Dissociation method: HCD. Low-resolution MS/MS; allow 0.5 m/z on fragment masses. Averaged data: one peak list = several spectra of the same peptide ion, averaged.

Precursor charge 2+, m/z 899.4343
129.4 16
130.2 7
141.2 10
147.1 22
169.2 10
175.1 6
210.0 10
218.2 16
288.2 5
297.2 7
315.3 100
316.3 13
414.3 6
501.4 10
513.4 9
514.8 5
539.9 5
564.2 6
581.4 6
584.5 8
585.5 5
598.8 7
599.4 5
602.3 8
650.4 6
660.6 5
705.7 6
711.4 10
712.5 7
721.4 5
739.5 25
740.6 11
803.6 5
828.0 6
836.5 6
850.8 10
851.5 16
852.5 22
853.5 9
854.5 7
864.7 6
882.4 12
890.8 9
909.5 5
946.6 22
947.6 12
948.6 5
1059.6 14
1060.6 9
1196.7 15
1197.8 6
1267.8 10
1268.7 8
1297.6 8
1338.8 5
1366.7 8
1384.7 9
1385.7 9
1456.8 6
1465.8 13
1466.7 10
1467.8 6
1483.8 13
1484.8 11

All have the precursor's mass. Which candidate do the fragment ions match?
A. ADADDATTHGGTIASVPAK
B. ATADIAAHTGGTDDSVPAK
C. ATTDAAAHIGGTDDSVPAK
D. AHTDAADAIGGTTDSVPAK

ATTDAAAHIGGTDDSVPAK (C). Counting the matched b and y ions gives 9 for A, 11 for B, 19 for C and 8 for D.

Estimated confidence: very high, 99%
Explained peaks: y3 315.3, b8 739.5, y10 946.6, b9 852.5, y1 147.1, y2 218.2, y12 1196.7, y11 1059.6, b16 1483.8, b16-H2O 1465.8, y10 M+1 947.6, b16 M+1 1484.8, b8 M+1 740.6, a8 711.4, y13 1267.8, b16-H2O M+1 1466.7, y5 501.4, b9 M+1 853.5, b6-H2O 513.4, p-H2O 2+ 890.8, b15 1384.7, y11 M+1 1060.6, b15 M+1 1385.7, b15-H2O 1366.7, b7 602.3, b14 1297.6, y13 M+1 1268.7, b7-H2O 584.5, y15 2+ 705.7, y4 414.3, y12 M+1 1197.8, y14 1338.8, b10 909.5, b8-H2O 721.4